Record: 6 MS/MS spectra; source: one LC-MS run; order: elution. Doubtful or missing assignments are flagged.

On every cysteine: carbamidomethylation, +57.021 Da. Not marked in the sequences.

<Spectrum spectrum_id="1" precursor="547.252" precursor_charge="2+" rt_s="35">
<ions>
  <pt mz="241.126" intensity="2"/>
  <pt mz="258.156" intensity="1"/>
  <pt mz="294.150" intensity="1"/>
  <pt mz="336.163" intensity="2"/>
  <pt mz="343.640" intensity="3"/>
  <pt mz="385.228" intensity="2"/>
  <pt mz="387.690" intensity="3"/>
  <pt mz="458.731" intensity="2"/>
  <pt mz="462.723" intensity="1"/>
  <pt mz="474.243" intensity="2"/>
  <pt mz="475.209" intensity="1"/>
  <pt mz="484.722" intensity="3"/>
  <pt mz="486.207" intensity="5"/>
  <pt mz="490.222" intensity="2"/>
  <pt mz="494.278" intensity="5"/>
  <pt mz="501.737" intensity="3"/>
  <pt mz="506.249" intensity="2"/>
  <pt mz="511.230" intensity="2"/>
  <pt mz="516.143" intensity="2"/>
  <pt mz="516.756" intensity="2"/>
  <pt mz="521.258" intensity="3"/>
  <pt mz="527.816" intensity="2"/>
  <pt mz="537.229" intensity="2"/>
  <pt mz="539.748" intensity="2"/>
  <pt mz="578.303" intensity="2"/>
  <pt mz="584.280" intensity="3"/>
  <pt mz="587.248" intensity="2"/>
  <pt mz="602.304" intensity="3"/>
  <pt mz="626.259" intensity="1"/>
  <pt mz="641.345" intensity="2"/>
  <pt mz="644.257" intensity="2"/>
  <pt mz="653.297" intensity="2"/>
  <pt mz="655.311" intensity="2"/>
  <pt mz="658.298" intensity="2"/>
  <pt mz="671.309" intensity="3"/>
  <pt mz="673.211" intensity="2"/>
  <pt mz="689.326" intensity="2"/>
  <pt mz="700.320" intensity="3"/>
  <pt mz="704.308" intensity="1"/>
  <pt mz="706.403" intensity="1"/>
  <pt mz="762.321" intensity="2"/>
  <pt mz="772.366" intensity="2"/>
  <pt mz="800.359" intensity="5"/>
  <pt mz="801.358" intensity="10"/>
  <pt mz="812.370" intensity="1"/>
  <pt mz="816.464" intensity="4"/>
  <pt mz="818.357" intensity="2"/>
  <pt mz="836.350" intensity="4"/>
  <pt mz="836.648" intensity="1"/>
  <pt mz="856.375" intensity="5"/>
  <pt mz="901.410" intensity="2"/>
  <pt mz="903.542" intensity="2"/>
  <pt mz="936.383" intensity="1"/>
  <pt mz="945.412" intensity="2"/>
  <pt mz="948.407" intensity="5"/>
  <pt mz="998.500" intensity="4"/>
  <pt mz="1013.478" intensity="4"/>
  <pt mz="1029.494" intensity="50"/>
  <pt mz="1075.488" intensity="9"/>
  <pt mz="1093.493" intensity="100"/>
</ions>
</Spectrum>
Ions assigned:
294.150 → y2
836.350 → y7
258.156 → b2
584.280 → b5
671.309 → b6
336.163 → b6²⁺
800.359 → b7
241.126 → b2-NH3
653.297 → b6-H2O
772.366 → a7
1093.493 → prec
Suggested sequence: TRPNDSEM(+15.99)K
Conf.: 90%
Modified residues: oxidation on M8; Explained intensity: 41%; Protein match: Myb-binding protein 1A (Mybbp1a, Q7TPV4); Precursor neutral mass: 1092.489 Da; Order taken from the database: T1-R2, P3-D5, M8-K9

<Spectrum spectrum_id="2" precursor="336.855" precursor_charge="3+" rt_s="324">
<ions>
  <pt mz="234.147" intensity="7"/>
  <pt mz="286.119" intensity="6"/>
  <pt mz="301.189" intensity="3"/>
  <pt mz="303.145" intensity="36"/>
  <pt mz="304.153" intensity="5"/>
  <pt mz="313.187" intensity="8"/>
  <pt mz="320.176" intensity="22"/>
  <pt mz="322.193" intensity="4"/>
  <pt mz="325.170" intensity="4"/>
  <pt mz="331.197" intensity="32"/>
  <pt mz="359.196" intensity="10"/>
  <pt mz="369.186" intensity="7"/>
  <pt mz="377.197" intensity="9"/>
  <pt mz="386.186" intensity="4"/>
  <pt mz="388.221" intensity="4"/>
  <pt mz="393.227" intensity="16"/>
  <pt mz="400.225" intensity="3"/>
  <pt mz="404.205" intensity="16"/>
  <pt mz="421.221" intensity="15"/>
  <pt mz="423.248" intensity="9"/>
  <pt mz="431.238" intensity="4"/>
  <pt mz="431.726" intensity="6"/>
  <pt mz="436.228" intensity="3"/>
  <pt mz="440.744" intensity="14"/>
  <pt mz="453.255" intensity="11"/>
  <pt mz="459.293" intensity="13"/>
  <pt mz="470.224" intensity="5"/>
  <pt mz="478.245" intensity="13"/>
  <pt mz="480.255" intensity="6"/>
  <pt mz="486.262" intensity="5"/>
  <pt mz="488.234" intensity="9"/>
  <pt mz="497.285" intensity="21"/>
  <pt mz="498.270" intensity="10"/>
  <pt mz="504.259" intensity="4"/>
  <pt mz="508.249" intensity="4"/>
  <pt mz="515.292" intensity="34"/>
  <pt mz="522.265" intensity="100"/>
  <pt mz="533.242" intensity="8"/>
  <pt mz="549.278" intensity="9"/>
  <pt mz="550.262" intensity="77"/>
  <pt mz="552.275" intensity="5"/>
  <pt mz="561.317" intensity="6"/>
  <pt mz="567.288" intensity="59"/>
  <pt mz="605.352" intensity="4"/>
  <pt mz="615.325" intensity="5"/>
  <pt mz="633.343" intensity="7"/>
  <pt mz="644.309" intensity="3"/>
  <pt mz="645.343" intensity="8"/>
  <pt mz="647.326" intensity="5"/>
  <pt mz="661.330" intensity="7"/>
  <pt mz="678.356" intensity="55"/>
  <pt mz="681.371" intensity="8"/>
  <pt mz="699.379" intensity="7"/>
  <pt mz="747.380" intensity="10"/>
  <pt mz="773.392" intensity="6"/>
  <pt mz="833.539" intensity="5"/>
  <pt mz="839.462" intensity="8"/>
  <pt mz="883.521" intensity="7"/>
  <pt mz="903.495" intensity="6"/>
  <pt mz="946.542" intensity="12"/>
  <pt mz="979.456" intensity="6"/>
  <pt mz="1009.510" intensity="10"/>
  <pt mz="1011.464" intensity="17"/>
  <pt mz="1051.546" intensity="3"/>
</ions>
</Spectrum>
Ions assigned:
234.147 → y2
331.197 → y3
459.293 → y4
423.248 → y7²⁺
320.176 → b2
421.221 → b3
550.262 → b4
678.356 → b5
431.726 → b7²⁺
313.187 → y3-H2O
303.145 → b2-NH3
533.242 → b4-NH3
661.330 → b5-NH3
393.227 → a3
522.265 → a4
359.196 → int. TEK
515.292 → int. RTEK
Suggested sequence: YRTEKPSK
Conf.: 99%
Modified residues: none; Explained intensity: 54%; Protein match: SRC kinase signaling inhibitor 1 (Srcin1, Q9QWI6); Precursor neutral mass: 1007.543 Da; Order taken from the database: none

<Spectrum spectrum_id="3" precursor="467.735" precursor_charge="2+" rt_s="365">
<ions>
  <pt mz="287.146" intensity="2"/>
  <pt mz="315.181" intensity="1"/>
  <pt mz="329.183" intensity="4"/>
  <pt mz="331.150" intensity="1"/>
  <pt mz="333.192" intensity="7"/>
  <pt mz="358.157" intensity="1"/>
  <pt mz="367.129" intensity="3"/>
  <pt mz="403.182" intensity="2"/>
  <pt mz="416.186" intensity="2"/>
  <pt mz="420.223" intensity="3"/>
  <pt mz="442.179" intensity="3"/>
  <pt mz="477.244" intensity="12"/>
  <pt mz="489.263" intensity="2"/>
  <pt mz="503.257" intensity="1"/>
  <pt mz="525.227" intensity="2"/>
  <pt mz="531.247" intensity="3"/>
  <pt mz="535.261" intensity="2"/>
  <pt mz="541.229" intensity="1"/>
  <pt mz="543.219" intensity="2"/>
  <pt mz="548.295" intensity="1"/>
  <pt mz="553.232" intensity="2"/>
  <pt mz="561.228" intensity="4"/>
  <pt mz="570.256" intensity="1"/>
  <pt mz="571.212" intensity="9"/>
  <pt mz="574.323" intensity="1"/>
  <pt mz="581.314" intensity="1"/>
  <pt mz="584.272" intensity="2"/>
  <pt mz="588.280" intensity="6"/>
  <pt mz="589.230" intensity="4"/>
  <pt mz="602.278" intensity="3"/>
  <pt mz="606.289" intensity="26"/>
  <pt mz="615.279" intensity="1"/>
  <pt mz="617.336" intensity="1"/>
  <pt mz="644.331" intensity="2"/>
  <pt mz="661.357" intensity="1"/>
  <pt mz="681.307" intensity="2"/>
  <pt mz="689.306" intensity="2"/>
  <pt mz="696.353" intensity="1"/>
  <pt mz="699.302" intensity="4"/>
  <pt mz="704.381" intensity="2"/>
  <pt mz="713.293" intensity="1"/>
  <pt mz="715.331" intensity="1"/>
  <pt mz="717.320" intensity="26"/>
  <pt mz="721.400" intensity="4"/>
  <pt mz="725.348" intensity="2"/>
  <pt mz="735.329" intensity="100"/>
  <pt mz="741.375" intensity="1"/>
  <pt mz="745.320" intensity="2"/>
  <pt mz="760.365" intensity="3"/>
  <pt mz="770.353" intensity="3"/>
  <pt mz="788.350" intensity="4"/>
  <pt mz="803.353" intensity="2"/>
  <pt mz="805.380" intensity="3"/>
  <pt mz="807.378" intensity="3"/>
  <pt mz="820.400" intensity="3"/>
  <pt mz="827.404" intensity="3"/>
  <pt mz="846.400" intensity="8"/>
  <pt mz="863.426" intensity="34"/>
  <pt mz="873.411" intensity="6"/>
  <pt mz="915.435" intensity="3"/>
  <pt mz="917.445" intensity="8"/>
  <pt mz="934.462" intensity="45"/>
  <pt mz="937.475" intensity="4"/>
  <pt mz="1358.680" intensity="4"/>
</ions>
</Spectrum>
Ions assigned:
333.192 → y2
420.223 → y3
477.244 → y4
606.289 → y5
735.329 → y6
863.426 → y7
329.183 → b3
602.278 → b6
788.350 → b7
315.181 → y2-H2O
588.280 → y5-H2O
717.320 → y6-H2O
846.400 → y7-NH3
584.272 → b6-H2O
770.353 → b7-H2O
760.365 → a7
934.462 → prec
Suggested sequence: AKEEGSWK
Conf.: 99%
Modified residues: none; Explained intensity: 71%; Protein match: Sodium/potassium-transporting ATPase subunit beta-1 (Atp1b1, P14094); Precursor neutral mass: 933.455 Da; Order taken from the database: none

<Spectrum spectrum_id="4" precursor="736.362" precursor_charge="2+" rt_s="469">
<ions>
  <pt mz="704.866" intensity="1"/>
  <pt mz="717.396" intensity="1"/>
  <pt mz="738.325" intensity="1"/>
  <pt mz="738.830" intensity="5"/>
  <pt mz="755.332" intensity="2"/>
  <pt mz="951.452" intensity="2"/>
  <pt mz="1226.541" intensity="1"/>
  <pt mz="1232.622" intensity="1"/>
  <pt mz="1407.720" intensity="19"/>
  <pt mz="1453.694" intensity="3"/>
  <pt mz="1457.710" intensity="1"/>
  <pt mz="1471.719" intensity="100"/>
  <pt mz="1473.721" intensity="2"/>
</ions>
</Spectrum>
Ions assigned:
717.396 → y6
755.332 → b6
951.452 → b8
1226.541 → b10
1471.719 → prec
Suggested sequence: (-17.03)-QEETQRPVQM(+15.99)VK
Conf.: 90%
Modified residues: cyclisation to pyroglutamate on the N-terminus and oxidation on M10; Explained intensity: 76%; Protein match: EH domain-containing protein 3 (Ehd3, Q9QXY6); Precursor neutral mass: 1470.709 Da; Order taken from the database: Q1-R6, P7-V8, Q9-M10, V11-K12

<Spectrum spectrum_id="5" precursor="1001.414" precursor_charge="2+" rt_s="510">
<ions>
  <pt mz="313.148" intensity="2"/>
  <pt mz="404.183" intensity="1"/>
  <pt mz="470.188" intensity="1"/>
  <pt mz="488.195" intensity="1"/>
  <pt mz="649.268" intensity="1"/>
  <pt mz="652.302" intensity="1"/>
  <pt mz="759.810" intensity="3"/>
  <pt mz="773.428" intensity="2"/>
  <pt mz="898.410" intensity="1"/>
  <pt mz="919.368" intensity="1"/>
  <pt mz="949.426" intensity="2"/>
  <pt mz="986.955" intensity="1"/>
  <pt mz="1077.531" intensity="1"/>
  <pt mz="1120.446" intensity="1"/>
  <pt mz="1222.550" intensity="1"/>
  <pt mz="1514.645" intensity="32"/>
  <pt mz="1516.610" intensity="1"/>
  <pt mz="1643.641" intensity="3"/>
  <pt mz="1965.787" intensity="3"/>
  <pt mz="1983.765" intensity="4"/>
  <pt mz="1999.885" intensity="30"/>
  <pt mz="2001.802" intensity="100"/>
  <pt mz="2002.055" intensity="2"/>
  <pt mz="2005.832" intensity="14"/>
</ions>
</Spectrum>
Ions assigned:
1120.446 → y11
1514.645 → y15
1643.641 → y16
488.195 → b5
470.188 → b5-H2O
2001.802 → prec
Suggested sequence: ETGAEPPEAGDCEASDGPGR
Conf.: 60%
Precursor neutral mass: 2000.813 Da

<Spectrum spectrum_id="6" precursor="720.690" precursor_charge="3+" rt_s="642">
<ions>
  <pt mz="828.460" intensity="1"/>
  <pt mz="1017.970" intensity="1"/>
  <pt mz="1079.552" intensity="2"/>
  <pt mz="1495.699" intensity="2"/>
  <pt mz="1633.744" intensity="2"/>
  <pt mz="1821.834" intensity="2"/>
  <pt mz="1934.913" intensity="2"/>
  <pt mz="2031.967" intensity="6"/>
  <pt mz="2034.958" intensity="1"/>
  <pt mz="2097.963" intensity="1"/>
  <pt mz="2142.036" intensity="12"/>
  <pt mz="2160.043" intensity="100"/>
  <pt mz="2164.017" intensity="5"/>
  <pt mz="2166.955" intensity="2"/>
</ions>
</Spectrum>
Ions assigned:
1633.744 → y16
1821.834 → y18
1934.913 → y19
2031.967 → y20
828.460 → b8
1079.552 → b10
1495.699 → b14
2160.043 → prec
Suggested sequence: KPLSTPGFHNSEEAISSSGSK
Conf.: 90%
Modified residues: none; Explained intensity: 84%; Protein match: Centrosomal protein of 170 kDa (Cep170, Q6A065); Precursor neutral mass: 2159.048 Da; Order taken from the database: S4-T5, P6-F8, H9-N10, S11-A14, I15-K21

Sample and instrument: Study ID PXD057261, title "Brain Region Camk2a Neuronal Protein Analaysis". The sample analysed here came from Mus musculus. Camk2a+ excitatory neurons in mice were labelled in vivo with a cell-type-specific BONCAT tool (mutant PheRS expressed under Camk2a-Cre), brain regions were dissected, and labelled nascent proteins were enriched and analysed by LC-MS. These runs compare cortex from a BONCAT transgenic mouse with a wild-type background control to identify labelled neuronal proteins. Sample conditions: extract: BONCAT-labelled protein enrichment (DBCO beads). The digestion used trypsin. Recorded on timsTOF Pro.